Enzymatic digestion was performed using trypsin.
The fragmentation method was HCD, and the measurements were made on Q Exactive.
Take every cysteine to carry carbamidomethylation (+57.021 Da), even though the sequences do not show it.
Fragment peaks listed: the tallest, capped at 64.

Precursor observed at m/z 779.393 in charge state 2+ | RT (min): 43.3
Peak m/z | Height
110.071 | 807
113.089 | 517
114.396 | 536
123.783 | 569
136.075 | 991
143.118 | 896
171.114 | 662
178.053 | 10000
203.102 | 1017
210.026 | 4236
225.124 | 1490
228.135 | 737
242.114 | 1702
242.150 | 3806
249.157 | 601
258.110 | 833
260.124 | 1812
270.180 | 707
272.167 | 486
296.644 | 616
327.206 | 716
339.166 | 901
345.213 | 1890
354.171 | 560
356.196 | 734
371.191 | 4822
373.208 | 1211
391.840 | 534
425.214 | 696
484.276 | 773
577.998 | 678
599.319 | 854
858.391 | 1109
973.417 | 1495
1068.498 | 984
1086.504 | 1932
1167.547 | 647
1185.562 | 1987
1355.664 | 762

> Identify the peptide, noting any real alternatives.
1) TTGIVLDSGDGVSHTV	0.99

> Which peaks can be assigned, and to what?
110.071 -> imm H, 203.102 -> b2, 242.114 -> b3-H2O, 260.124 -> b3, 270.180 -> internal GIV, 345.213 -> a4, 356.196 -> y3, 373.208 -> b4, 425.214 -> y4-H2O, 599.319 -> y6, 858.391 -> y9, 973.417 -> y10, 1068.498 -> y11-H2O, 1086.504 -> y11, 1167.547 -> y12-H2O, 1185.562 -> y12, 1355.664 -> y14

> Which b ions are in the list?
b2, b3 and b4.